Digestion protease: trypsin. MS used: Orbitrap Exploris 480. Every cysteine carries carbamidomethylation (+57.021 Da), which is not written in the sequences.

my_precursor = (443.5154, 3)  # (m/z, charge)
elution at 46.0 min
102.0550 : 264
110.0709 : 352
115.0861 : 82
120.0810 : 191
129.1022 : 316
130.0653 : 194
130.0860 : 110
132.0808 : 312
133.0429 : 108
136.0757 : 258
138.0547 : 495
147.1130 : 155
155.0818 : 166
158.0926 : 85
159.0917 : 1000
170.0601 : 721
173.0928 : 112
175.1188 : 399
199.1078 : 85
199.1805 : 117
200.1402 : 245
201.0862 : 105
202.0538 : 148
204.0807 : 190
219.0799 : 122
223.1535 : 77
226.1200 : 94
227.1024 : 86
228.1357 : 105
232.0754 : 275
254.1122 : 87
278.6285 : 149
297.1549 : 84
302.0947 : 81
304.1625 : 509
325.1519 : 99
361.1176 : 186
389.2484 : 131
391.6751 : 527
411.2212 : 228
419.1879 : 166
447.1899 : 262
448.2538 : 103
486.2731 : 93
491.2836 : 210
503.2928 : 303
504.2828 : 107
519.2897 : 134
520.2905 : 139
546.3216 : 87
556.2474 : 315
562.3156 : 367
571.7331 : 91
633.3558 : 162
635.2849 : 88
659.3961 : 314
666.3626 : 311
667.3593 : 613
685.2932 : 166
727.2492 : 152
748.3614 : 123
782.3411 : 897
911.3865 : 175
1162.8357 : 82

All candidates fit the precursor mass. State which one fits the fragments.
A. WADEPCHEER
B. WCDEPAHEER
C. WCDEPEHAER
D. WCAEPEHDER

D, i.e. WCAEPEHDER. Matched b and y ions per candidate: 3 for A, 3 for B, 3 for C and 10 for D.

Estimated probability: 99%
Ions assigned: y1+ 175.1188; y2+ 304.1625; y3+ 419.1879; y4+ 556.2474; y4++ 278.6285; y5+ 685.2932; y6+ 782.3411; y6++ 391.6751; y7+ 911.3865; y9++ 571.7331; y1-NH3+ 158.0926; y7-H2O++ 447.1899; int(CAE) 361.1176; imm. E 102.0550; imm. H 110.0709; imm. C(cam) 133.0429; imm. W 159.0917